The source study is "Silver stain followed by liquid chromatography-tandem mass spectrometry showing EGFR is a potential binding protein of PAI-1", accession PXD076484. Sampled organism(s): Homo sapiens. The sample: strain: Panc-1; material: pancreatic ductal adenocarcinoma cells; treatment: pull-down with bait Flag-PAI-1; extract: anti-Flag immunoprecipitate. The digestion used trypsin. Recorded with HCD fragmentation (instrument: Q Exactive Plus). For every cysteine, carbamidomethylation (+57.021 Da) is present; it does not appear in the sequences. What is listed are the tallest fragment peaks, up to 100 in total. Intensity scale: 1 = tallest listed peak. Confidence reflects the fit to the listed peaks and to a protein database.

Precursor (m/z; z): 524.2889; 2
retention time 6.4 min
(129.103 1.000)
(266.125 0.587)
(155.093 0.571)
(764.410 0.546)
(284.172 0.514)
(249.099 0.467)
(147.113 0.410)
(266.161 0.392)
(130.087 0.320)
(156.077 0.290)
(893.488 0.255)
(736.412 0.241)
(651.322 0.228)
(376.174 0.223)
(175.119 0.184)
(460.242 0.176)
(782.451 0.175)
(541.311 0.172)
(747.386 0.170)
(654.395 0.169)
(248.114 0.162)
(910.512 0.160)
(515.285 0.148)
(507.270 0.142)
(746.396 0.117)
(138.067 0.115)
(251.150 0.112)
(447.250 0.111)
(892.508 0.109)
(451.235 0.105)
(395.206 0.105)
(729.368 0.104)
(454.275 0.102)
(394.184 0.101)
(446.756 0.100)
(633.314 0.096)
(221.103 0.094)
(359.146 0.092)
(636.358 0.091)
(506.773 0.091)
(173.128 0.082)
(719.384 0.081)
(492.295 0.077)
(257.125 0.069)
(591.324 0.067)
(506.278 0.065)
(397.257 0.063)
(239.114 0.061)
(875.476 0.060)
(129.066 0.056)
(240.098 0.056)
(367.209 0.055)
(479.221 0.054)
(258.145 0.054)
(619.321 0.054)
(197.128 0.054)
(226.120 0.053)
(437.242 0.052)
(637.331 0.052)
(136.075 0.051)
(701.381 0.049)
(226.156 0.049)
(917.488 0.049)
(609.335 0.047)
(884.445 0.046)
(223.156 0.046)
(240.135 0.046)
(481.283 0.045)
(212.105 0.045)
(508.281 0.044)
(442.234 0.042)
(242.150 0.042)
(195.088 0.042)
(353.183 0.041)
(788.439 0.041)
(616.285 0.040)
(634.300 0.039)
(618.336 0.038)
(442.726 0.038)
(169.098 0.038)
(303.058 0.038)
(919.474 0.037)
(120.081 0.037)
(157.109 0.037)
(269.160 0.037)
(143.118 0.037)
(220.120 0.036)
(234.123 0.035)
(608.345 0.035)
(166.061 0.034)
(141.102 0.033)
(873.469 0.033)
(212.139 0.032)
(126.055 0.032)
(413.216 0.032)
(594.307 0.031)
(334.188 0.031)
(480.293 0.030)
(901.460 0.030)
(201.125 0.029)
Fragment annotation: y1 (147.113), y2 (284.172), y3 (397.257), y4 (454.275), y5 (541.311), y6 (654.395), y7 (782.451), y8 (910.512), b2 (266.125), b3 (394.184), b4 (507.270), b5 (594.307), b6 (651.322), b7 (764.410), b8 (901.460), b8²⁺ (451.235), y1-H2O (129.103), y1-NH3 (130.087), y2-H2O (266.161), y8-H2O (892.508), y8-NH3 (893.488), y8-H2O²⁺ (446.756), y8-NH3²⁺ (447.250), b2-H2O (248.114), b2-NH3 (249.099), b3-H2O (376.174), b6-H2O (633.314), b6-NH3 (634.300), b7-H2O (746.396), b7-NH3 (747.386), b8-NH3 (884.445), b8-H2O²⁺ (442.234), b8-NH3²⁺ (442.726), a7 (736.412), a8 (873.469), parent-H2O²⁺ (515.285), int(LS-CO) (173.128), int(LS) (201.125), int(LH-CO) (223.156), int(LSG-H2O) (240.135), int(QL) (242.150), int(LH) (251.150), int(QQ) (257.125), int(LSG) (258.145), int(SGLH) (395.206)
Best candidate: HQQLSGLHK
Est. probability: 0.99
Mods: none; Elemental formula: C45H74N16O13; Species: Homo sapiens; Observed mass: 1046.563 Da; Stretches of unproven order: none